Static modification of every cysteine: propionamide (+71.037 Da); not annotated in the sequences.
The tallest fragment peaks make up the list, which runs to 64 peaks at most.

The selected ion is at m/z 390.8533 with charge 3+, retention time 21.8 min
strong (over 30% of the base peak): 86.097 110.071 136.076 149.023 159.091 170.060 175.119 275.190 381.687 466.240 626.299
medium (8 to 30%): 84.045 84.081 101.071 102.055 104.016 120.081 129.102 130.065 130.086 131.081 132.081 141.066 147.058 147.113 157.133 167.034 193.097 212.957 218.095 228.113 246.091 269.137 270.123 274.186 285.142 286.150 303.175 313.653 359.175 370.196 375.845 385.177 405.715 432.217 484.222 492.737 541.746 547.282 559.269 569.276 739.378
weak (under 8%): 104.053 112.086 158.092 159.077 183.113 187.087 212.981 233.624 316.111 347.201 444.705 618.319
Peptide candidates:
#1 WCAIGHQER, 98%
Modifications: only the fixed ones; Molecular formula: C50H75N17O14S; Precursor mass error: -1.7 ppm; Backbone bonds with an ion: 7 of 8; Precursor neutral mass: 1169.538 Da; Residues whose order the peaks leave open: Q7-E8
Fragment assignments:
- y1, 175.119
- y3, 432.217
- y4, 569.276
- y4++, 285.142
- y5, 626.299
- y5++, 313.653
- y6, 739.378
- y6++, 370.196
- y7++, 405.715
- y8++, 492.737
- y1-NH3, 158.092
- y2-H2O, 286.150
- y8-NH3++, 484.222
- precursor-NH3+++, 385.177
- int. CAI, 359.175
- immonium E-H2O, 84.045
- immonium L/I, 86.097
- immonium Q, 101.071
- immonium E, 102.055
- immonium H, 110.071
- immonium R-NH3, 112.086
- immonium W, 159.091

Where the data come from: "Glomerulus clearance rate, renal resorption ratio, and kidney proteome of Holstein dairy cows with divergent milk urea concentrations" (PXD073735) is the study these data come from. Taxonomy: Bos taurus. Sample conditions: strain: German Holstein; material: kidney cortex and medulla; medium: total mixed ration, 15% crude protein. Proteins were subjected to digestion with trypsin. The measurements were made on Q Exactive HF.